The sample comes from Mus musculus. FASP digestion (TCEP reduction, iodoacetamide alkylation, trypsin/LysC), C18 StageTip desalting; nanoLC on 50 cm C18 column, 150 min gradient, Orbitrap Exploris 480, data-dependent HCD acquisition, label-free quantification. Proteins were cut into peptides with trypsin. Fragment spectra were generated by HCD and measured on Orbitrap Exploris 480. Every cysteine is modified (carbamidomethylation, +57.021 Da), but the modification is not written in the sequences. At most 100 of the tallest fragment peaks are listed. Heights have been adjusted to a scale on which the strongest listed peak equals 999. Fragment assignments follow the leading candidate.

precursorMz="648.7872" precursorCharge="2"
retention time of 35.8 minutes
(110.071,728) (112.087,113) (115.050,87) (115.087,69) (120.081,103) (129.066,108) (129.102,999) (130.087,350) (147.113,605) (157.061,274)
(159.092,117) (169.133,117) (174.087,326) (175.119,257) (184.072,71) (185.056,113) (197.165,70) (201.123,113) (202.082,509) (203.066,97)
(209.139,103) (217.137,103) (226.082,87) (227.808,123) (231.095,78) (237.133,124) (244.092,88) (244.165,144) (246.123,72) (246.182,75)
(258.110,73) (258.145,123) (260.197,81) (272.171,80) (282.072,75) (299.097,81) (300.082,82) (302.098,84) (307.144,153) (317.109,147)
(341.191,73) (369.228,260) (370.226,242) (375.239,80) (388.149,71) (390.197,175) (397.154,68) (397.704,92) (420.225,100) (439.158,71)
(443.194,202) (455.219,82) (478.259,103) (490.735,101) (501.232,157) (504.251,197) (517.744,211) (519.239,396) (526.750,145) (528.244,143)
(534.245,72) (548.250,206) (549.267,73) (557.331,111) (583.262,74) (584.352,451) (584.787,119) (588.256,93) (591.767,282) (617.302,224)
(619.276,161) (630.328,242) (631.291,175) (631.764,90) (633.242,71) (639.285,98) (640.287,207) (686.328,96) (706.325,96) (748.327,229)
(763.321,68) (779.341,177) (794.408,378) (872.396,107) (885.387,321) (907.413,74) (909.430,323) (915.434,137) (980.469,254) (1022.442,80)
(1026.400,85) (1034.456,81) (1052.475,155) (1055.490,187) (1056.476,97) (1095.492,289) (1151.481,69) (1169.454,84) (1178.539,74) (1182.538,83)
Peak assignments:
- imm F, 120.081
- y1-H2O, 129.102
- y1-NH3, 130.087
- y1, 147.113
- a2, 174.087
- b2-H2O, 184.072
- b2-NH3, 185.056
- b2, 202.082
- y2-H2O, 258.145
- b3-H2O, 299.097
- b3-NH3, 300.082
- int DAD, 302.098
- b3, 317.109
- b4, 388.149
- y3, 390.197
- y6^2+, 397.704
- y7^2+, 455.219
- y8^2+, 490.735
- y4-H2O, 501.232
- y4, 519.239
- y9^2+, 548.250
- y10^2+, 591.767
- y6, 794.408
- y7, 909.430
- y8, 980.469
- y9, 1095.492
- y10, 1182.538
Possible identities:
#1 NSDADFKENEK, 99%
Mods: none; Chemical formula: C53H81N15O23; Calculated mass: 1295.5630 Da; Precursor error: -2.4 ppm; Share of listed intensity explained: 39%; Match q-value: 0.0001